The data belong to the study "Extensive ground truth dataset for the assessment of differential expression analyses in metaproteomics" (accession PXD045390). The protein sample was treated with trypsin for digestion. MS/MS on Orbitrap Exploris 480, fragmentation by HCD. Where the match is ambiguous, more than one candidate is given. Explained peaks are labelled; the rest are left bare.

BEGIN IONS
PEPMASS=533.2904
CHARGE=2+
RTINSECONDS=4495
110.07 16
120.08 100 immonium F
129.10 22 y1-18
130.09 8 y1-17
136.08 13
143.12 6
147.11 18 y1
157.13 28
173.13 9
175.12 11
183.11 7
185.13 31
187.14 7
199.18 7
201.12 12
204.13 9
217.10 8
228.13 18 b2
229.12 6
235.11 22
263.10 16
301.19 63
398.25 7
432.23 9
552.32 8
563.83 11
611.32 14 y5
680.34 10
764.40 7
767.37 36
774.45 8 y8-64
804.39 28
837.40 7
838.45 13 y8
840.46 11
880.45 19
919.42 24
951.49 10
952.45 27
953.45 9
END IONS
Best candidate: LNAGVGFLM(+15.99)K
Posterior probability: 90%
Also possible: none close
Modifications: oxidation on M9; Elemental formula: C48H80N12O13S; Calculated monoisotopic mass: 1064.5689 Da; Precursor mass error: -2.4 ppm; Share of listed intensity explained: 29%; Bond coverage: 3 of 9; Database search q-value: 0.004; Residues the ladder does not order: L1-N2, A3-V5, G6-M9
Likely co-fragmented peptide: FDGSDLMPGK [z=2] - 204.13 is y2, 263.10 is b2, 301.19 is y3, 432.23 is y4, 804.39 is y8, 919.42 is y9